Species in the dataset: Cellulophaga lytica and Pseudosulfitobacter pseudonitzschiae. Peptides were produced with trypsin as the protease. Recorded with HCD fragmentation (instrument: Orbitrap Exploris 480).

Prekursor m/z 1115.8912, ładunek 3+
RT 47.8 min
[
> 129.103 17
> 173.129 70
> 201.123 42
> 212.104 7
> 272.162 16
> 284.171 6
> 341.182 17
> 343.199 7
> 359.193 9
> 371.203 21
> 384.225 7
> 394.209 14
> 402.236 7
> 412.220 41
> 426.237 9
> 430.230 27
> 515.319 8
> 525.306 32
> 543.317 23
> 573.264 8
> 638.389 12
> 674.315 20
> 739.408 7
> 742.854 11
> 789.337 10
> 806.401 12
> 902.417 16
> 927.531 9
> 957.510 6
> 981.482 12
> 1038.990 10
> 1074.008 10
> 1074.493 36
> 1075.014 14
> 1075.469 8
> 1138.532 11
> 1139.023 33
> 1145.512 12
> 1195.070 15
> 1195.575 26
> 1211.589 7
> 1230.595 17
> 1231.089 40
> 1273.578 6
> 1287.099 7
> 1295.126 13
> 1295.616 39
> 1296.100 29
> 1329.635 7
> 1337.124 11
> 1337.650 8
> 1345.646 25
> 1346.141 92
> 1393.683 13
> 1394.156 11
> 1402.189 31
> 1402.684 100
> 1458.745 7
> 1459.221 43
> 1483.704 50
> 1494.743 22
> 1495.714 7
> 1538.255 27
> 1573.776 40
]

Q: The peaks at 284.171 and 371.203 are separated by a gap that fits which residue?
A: The residue mass of serine (S) is 87.032, which matches the gap of 87.032.

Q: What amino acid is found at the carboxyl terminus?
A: Lysine, written K.

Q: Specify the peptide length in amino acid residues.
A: Number of residues: 31.

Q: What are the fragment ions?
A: y2 +HK 284.171, y3 +S 371.203, y5 +SD 573.264, y6 +T 674.315, y7 +D 789.337, y8 +L 902.417, y11 +AGD 1145.512, y12 +Q 1273.578, y14 +PI 1483.704, y15^2 +K 806.401, y19^2 1074.008, y20^2 +E 1138.532, y21^2 +L 1195.070, y22^2 +A 1230.595, y23^2 +E 1295.126, y24^2 +T 1345.646, y25^2 +L 1402.189, y26^2 +I 1458.745, b2 +TV 201.123, b3 +A 272.162, b4 +S 359.193, b5 +A 430.230, b6 +I 543.317, b10 957.510, y1-H2O 129.103, y24-NH3^2 1337.124, y25-NH3^2 1393.683, b4-H2O 341.182, b5-H2O 412.220, b6-H2O 525.306, b7-H2O 638.389, a2 173.129, a5 402.236, a6 515.319, int ASAI 343.199, y21^2 iso1 1195.575, y22^2 iso1 1231.089, y25^2 iso1 1402.684

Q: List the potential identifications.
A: TVASAILTEALEADYWKPIQAGDLDTSDSHK [99%]